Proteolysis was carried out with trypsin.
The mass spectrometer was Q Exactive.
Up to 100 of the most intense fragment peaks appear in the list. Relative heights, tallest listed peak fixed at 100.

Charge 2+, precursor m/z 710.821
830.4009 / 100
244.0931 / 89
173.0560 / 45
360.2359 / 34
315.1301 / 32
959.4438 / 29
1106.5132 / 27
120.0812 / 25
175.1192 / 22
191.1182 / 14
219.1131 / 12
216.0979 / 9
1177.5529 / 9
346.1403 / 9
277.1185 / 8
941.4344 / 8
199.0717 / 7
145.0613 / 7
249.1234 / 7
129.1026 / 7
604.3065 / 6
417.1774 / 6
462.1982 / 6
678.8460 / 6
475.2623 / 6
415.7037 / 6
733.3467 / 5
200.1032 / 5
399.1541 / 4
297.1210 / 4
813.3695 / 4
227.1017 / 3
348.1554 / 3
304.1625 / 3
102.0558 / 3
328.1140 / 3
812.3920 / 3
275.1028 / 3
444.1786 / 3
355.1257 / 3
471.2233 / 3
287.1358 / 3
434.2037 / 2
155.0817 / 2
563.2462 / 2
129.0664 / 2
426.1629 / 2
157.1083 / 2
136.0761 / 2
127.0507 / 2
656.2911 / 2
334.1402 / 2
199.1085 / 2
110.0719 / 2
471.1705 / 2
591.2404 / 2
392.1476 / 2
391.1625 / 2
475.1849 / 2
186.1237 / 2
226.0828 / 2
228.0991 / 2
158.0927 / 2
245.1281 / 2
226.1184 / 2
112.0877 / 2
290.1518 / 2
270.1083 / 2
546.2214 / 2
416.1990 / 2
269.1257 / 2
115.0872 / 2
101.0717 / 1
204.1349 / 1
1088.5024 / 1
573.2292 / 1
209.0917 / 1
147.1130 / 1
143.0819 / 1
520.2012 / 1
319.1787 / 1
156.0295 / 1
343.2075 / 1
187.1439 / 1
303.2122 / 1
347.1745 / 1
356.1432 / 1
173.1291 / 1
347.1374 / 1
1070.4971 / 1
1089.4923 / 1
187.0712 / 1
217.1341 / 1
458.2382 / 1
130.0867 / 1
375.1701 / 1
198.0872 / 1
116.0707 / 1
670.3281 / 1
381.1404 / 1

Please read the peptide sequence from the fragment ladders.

The precursor at m/z 710.821 with charge 2+ has a neutral mass of 1419.627 Da.

Here is the y series, read from the C-terminus and starting from water plus a proton (19.018):
y1 175.1192: +156.1014 = R
y2 303.2122: +128.0930 = K
y3 360.2359: +57.0237 = G
y4 475.2623: +115.0264 = D
y5 604.3065: +129.0442 = E
y6 733.3467: +129.0402 = E
y7 830.4009: +97.0542 = P
y8 959.4438: +129.0429 = E
y9 1106.5132: +147.0694 = F
y10 1177.5529: +71.0397 = A
Last y ion to whole peptide (MH+): 243.08 = a gap (could be D + Q, or E + N, or G + W, in either order)

Starting from a proton (1.007), the b series reads from the N-terminus:
b2 173.0560: +172.0487 = a gap (could be D + G, in either order)
b3 244.0931: +71.0371 = A
b4 315.1301: +71.0370 = A
b5 462.1982: +147.0681 = F
b6 591.2404: +129.0422 = E

Partial sequence: <172.0487>AAFEPEEDGKR.

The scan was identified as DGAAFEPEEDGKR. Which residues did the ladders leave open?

Gap 172.0487 -> DG (172.048)
Whole peptide: calculated 1419.627 Da, measured 1419.627.

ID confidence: 99%
Peaks accounted for: 175.1192 = y1, 303.2122 = y2, 360.2359 = y3, 475.2623 = y4, 604.3065 = y5, 733.3467 = y6, 830.4009 = y7, 415.7037 = y7 2+, 959.4438 = y8, 1106.5132 = y9, 1177.5529 = y10, 173.0560 = b2, 244.0931 = b3, 315.1301 = b4, 462.1982 = b5, 591.2404 = b6, 157.1083 = y1-H2O, 158.0927 = y1-NH3, 343.2075 = y3-NH3, 458.2382 = y4-NH3, 812.3920 = y7-H2O, 813.3695 = y7-NH3, 941.4344 = y8-H2O, 471.2233 = y8-H2O 2+, 1088.5024 = y9-H2O, 1089.4923 = y9-NH3, 226.0828 = b3-H2O, 297.1210 = b4-H2O, 573.2292 = b6-H2O, 145.0613 = a2, 216.0979 = a3, 287.1358 = a4, 434.2037 = a5, 563.2462 = a6, 101.0717 = internal GA-CO, 115.0872 = internal AA-CO, 129.0664 = internal GA, 143.0819 = internal AA, 186.1237 = internal GK, 191.1182 = internal AF-CO, 199.1085 = internal EP-CO, 200.1032 = internal GAA, 209.0917 = internal EP-H2O, 219.1131 = internal AF, 227.1017 = internal EP, 249.1234 = internal FE-CO, 277.1185 = internal FE, 290.1518 = internal AAF, 347.1745 = internal GAAF, 348.1554 = internal AFE, 356.1432 = internal EPE, 471.1705 = internal PEED, 656.2911 = internal PEEDGK, 102.0558 = Imm-E, 112.0877 = Imm-R-NH3, 120.0812 = Imm-F